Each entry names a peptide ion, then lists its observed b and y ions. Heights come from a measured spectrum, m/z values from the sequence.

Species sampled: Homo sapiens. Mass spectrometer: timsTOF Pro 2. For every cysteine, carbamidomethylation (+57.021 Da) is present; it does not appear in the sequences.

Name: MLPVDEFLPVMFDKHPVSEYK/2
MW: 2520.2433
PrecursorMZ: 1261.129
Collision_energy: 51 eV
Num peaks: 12
526.2507 58 y4+
685.3225 48 b6+
722.3719 92 y6+
832.3909 48 b7+
945.4750 90 b8+
987.5258 88 y8+
1102.5527 24 y9+
1141.5962 22 b10+
1249.6212 78 y10+
1534.7321 100 b13+
1576.7828 44 y13+
1689.8669 50 y14+

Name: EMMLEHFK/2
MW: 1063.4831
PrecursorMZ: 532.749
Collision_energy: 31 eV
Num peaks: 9
294.1812 38 y2+
392.1308 47 b3+
431.2401 100 y3+
505.2149 57 b4+
560.2827 10 y4+
673.3668 55 y5+
771.3164 34 b6+
804.4073 70 y6+
935.4478 46 y7+

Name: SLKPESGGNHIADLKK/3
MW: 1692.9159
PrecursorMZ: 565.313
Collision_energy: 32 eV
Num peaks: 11
388.2918 100 y3+
435.7194 70 b9++
504.2489 71 b10++
574.3559 14 y5+
683.3597 16 y13++
747.4072 81 y14++
756.3887 14 b8+
1052.5847 55 y10+
1139.6167 36 y11+
1268.6593 14 y12+
1306.6385 34 b13+

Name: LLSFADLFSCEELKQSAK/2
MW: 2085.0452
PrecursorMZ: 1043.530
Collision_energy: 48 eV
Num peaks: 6
433.2405 100 y4+
647.3399 46 b6+
1179.5674 50 y10+
1326.6359 50 y11+
1439.7198 68 y12+
1525.7244 22 b13+

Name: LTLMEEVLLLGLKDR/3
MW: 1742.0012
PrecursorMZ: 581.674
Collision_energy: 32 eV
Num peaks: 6
588.3464 100 y5+
701.4304 45 y6+
708.4000 17 y12++
814.5145 17 y7+
927.5986 75 y8+
1026.6670 38 y9+

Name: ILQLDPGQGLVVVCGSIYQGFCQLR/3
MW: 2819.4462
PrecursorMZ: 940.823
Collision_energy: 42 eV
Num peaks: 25
288.2030 30 y2+
355.2340 50 b3+
416.2616 7 y3+
468.3181 28 b4+
576.2922 100 y4+
583.3450 14 b5+
636.3137 36 y10++
723.3607 23 y5+
737.4192 26 b7+
780.3821 24 y6+
865.4778 26 b8+
908.4407 32 y7+
922.4993 52 b9+
1035.5834 24 b10+
1071.5040 80 y8+
1119.5615 17 y20++
1134.6517 36 b11+
1184.5881 12 y9+
1233.6171 23 y22++
1233.7201 24 b12+
1271.6201 23 y10+
1328.6416 24 y11+
1332.7886 6 b13+
1488.6722 17 y12+
1549.8407 7 b15+

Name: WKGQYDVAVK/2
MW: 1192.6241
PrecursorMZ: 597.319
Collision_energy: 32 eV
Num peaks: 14
315.1815 11 b2+
317.2183 30 y3+
372.2030 45 b3+
416.2867 29 y4+
500.2616 34 b4+
531.3137 32 y5+
694.3770 46 y6+
778.3519 20 b6+
822.4356 22 y7+
877.4203 46 b7+
879.4570 100 y8+
948.4574 42 b8+
1007.5520 45 y9+
1047.5258 18 b9+

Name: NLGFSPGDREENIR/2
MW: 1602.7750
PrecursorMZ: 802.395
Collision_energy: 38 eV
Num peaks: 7
432.2242 82 b4+
519.2562 60 b5+
531.2885 35 y4+
660.3311 39 y5+
816.4323 100 y6+
931.4592 61 y7+
1316.5865 16 b12+

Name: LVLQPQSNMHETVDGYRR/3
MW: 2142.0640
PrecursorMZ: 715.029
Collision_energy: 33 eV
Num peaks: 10
326.2438 60 b3+
454.3024 26 b4+
551.3049 54 y4+
566.7783 61 y9++
632.2986 55 y10++
732.8361 71 y12++
845.3917 100 y14++
909.4210 72 y15++
965.9631 45 y16++
1015.4973 92 y17++

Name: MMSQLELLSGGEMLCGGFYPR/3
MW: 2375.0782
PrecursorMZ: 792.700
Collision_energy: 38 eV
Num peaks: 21
428.6922 13 y7++
435.2350 63 y3+
485.2342 85 y8++
582.3035 61 y4+
591.2629 49 b5+
639.3250 13 y5+
643.7864 90 y11++
696.3464 59 y6+
720.3055 28 b6+
772.3552 45 y14++
833.3896 17 b7+
856.3770 100 y7+
946.4736 74 b8+
969.4611 27 y8+
1090.5271 34 b10+
1100.5016 65 y9+
1147.5486 28 b11+
1276.5912 12 b12+
1343.5872 12 y12+
1407.6317 24 b13+
1430.6191 70 y13+

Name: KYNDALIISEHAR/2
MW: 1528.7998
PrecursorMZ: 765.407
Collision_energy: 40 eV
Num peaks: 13
292.1656 86 b2+
406.2085 17 b3+
512.2576 17 y4+
521.2354 97 b4+
592.2725 72 b5+
599.2896 16 y5+
705.3566 48 b6+
712.3737 64 y6+
818.4407 100 b7+
825.4577 78 y7+
938.5418 53 y8+
1124.6058 45 y10+
1238.6488 48 y11+

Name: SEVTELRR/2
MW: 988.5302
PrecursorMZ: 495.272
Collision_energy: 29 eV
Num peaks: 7
217.0819 100 b2+
417.1980 61 b4+
444.3041 40 y3+
573.3467 38 y4+
674.3944 24 y5+
773.4628 50 y6+
815.4258 13 b7+

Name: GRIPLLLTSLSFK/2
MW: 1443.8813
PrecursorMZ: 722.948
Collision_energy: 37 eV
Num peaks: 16
214.1299 15 b2+
294.1812 66 y2+
327.2139 31 b3+
381.2133 100 y3+
537.3508 15 b5+
581.3293 66 y5+
650.4348 81 b6+
682.3770 42 y6+
763.5189 39 b7+
864.5665 63 b8+
908.5452 34 y8+
951.5986 43 b9+
1064.6826 63 b10+
1118.6820 19 y10+
1151.7147 16 b11+
1298.7831 72 b12+